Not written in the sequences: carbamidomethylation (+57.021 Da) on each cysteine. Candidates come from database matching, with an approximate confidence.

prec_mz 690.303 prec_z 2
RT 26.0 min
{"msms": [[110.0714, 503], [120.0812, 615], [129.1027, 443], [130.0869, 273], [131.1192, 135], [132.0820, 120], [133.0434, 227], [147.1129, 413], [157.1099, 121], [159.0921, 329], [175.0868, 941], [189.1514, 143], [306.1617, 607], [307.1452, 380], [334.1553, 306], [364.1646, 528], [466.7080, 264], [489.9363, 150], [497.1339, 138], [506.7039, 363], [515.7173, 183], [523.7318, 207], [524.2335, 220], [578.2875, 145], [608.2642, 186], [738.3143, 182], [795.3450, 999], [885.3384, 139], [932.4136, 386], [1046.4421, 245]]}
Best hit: FWNHGCTLGCK (confidence 0.99)
Modifications: only the fixed ones
Explained intensity: 77%
Bond coverage: 8 of 10
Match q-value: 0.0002
Taxon: Homo sapiens
Measured neutral mass: 1378.591 Da
Residues whose order the peaks leave open: F1-W2, T7-L8
Annotated peaks: 147.1129 (y1), 307.1452 (y2), 364.1646 (y3), 578.2875 (y5), 738.3143 (y6), 795.3450 (y7), 932.4136 (y8), 466.7080 (y8 2+), 1046.4421 (y9), 523.7318 (y9 2+), 334.1553 (b2), 129.1027 (y1-H2O), 130.0869 (y1-NH3), 608.2642 (y10-NH3 2+), 885.3384 (b7-H2O), 306.1617 (a2), 110.0714 (Imm-H), 120.0812 (Imm-F), 133.0434 (Imm-C(cam)), 159.0921 (Imm-W), 524.2335 (y9 2+ isotope)

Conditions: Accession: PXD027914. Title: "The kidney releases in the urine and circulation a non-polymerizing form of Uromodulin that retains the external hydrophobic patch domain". Species of origin: Homo sapiens. The protease used was trypsin. How were the ions fragmented? By HCD.